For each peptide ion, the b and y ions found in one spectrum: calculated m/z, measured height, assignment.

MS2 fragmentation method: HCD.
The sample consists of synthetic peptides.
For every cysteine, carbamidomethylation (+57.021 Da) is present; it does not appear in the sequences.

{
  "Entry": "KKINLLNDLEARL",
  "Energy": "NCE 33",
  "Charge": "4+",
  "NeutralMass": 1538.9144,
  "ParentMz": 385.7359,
  "mzs": [129.102, 132.102, 257.197, 288.203, 299.208, 301.187, 355.750, 359.240, 370.281, 412.771, 470.281, 470.285, 471.280, 472.264, 484.324, 488.283, 597.408, 601.367, 710.492, 824.535, 939.562],
  "intensities": [9, 4, 3, 5, 4, 1, 4, 61, 6, 5, 45, 45, 8, 1, 3, 100, 14, 2, 6, 1, 2],
  "annotation": ["b2++", "y1", "b2", "y2", "b5++", "y5++", "b6++", "y3", "b3", "b7++", "b12+++", "b8++", "y12+++", "y8++", "b4", "y4", "b5", "y5", "b6", "b7", "b8"]
}

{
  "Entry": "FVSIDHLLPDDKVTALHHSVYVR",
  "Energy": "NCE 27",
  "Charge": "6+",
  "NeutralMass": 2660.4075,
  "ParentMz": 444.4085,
  "mzs": [175.119, 247.144, 274.187, 380.709, 437.251, 449.238, 470.605, 505.780, 508.948, 536.319, 541.299, 547.290, 579.641, 591.823, 617.336, 623.351, 641.357, 655.030, 760.410, 762.918, 925.514],
  "intensities": [20, 19, 26, 39, 77, 35, 13, 13, 37, 9, 26, 6, 100, 71, 15, 36, 36, 13, 27, 12, 7],
  "annotation": ["y1", "b2", "y2", "y6++", "y3", "y7++", "y12+++", "y8++", "y13+++", "y4", "y9++", "y14+++", "y15+++", "y10++", "y16+++", "y5", "y11++", "y17+++", "y6", "y13++", "b8"]
}

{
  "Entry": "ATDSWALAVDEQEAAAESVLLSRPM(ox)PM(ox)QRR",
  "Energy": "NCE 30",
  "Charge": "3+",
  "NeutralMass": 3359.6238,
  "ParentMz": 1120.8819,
  "mzs": [175.119, 288.119, 375.151, 561.230, 632.267, 745.352, 816.389, 973.009, 1037.530, 1103.556, 1166.081, 1190.588, 1223.594, 1303.672, 1308.647],
  "intensities": [100, 16, 46, 26, 46, 31, 28, 17, 16, 29, 20, 17, 19, 15, 19],
  "annotation": ["y1", "b3", "b4", "b5", "b6", "b7", "b8", "y17++", "y18++", "y8", "y20++", "y9", "y21++", "y10", "y23++"]
}

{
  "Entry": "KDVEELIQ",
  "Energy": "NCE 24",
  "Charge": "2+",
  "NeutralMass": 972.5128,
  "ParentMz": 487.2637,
  "mzs": [147.076, 244.129, 260.160, 343.198, 357.687, 373.245, 414.229, 472.240, 502.287, 601.283, 714.367, 827.451],
  "intensities": [100, 2, 16, 3, 1, 2, 2, 3, 1, 8, 39, 81],
  "annotation": ["y1", "b2", "y2", "b3", "b6++", "y3", "b7++", "b4", "y4", "b5", "b6", "b7"]
}

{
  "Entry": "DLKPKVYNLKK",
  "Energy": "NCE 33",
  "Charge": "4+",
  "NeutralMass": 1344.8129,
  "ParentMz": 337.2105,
  "mzs": [147.113, 194.650, 275.208, 330.543, 333.203, 357.213, 373.241, 382.737, 388.292, 422.750, 446.784, 495.311, 502.335, 559.358, 665.398, 764.466, 844.493, 892.561],
  "intensities": [100, 9, 54, 55, 34, 8, 11, 18, 34, 7, 27, 96, 45, 16, 57, 54, 7, 15],
  "annotation": ["y1", "y3++", "y2", "y8+++", "y5++", "b3", "y9+++", "y6++", "y3", "b7++", "y7++", "y8++", "y4", "y9++", "y5", "y6", "b7", "y7"]
}

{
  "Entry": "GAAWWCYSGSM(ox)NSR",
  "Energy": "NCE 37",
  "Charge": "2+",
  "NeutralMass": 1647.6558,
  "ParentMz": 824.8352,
  "mzs": [129.066, 175.119, 200.103, 262.151, 376.194, 386.182, 523.229, 572.262, 610.261, 667.283, 754.315, 917.378, 1077.409, 1263.488],
  "intensities": [33, 77, 54, 21, 23, 62, 8, 9, 10, 57, 96, 97, 100, 38],
  "annotation": ["b2", "y1", "b3", "y2", "y3", "b4", "y4", "b5", "y5", "y6", "y7", "y8", "y9", "y10"]
}

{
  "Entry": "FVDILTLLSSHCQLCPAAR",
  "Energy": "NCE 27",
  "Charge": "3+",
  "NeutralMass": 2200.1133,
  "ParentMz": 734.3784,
  "mzs": [175.119, 246.156, 247.144, 362.171, 414.246, 475.255, 556.758, 574.277, 588.339, 600.274, 643.790, 687.361, 689.387, 700.332, 756.874, 757.887, 807.398, 815.419, 863.940, 920.482, 975.450, 977.995, 978.490, 1027.530, 1112.509, 1199.541, 1286.573, 1399.657],
  "intensities": [2, 1, 22, 45, 10, 14, 5, 7, 6, 6, 22, 4, 4, 24, 18, 9, 68, 3, 67, 17, 6, 99, 100, 9, 2, 3, 6, 3],
  "annotation": ["y1", "y2", "b2", "b3", "y4", "b4", "y9++", "y5", "b5", "y10++", "y11++", "y6", "b6", "y12++", "y13++", "b13++", "y14++", "y7", "y15++", "y16++", "y8", "y17++", "b17++", "y18++", "y9", "y10", "y11", "y12"]
}

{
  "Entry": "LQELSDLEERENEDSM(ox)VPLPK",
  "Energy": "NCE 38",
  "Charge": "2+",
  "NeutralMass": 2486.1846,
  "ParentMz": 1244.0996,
  "mzs": [147.113, 242.150, 244.166, 357.250, 371.193, 454.302, 484.277, 553.371, 686.336, 1213.606, 1585.734, 1700.761, 1916.891],
  "intensities": [15, 22, 100, 3, 18, 19, 2, 3, 2, 2, 1, 7, 1],
  "annotation": ["y1", "b2", "y2", "y3", "b3", "y4", "b4", "y5", "b6", "b10", "b13", "b14", "y16"]
}

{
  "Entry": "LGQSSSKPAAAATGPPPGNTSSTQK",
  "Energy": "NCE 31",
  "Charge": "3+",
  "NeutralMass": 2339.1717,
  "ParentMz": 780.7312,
  "mzs": [147.113, 171.113, 275.171, 299.171, 376.219, 386.203, 460.228, 463.251, 464.248, 473.235, 499.767, 508.754, 535.285, 550.283, 557.280, 560.267, 585.791, 614.320, 636.315, 651.331, 662.846, 688.362, 765.374, 785.415, 822.395, 856.452, 919.448, 927.489, 977.995, 998.527, 1016.501, 1021.511, 1069.564, 1113.553, 1170.575, 1227.633, 1271.623],
  "intensities": [3, 2, 1, 7, 2, 4, 9, 2, 2, 2, 8, 34, 5, 3, 100, 1, 9, 3, 2, 3, 4, 4, 1, 1, 4, 2, 30, 5, 1, 7, 51, 2, 7, 33, 16, 18, 4],
  "annotation": ["y1", "b2", "y2", "b3", "y3", "b4", "y9++", "y4", "b10++", "b5", "b11++", "y10++", "b12++", "y5", "y11++", "b6", "y12++", "b14++", "y13++", "y6", "b15++", "b7", "y7", "b8", "y8", "b9", "y9", "b10", "y21++", "b11", "y10", "y22++", "b12", "y11", "y12", "b14", "y13"]
}

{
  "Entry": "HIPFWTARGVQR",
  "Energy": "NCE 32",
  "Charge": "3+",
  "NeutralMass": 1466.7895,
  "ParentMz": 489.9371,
  "mzs": [175.119, 251.150, 303.178, 394.230, 459.267, 487.270, 495.271, 560.804, 609.331, 665.873, 973.533],
  "intensities": [4, 15, 1, 1, 1, 1, 1, 2, 100, 7, 1],
  "annotation": ["y1", "b2", "y2", "y7++", "y4", "y8++", "b4", "y9++", "y10++", "y11++", "y8"]
}

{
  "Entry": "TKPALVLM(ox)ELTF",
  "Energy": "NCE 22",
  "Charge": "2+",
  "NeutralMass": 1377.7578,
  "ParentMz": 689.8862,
  "mzs": [166.086, 230.150, 267.134, 380.218, 398.240, 435.760, 500.281, 509.261, 511.324, 556.823, 607.347, 610.392, 639.362, 656.296, 723.476, 769.380, 868.448, 870.512, 981.533, 999.554, 1112.638, 1149.622, 1213.686],
  "intensities": [23, 62, 88, 5, 4, 2, 15, 5, 23, 28, 100, 43, 2, 13, 18, 28, 13, 11, 5, 22, 87, 66, 23],
  "annotation": ["y1", "b2", "y2", "y3", "b4", "b8++", "b9++", "y4", "b5", "b10++", "b11++", "b6", "y11++", "y5", "b7", "y6", "y7", "b8", "y8", "b9", "b10", "y10", "b11"]
}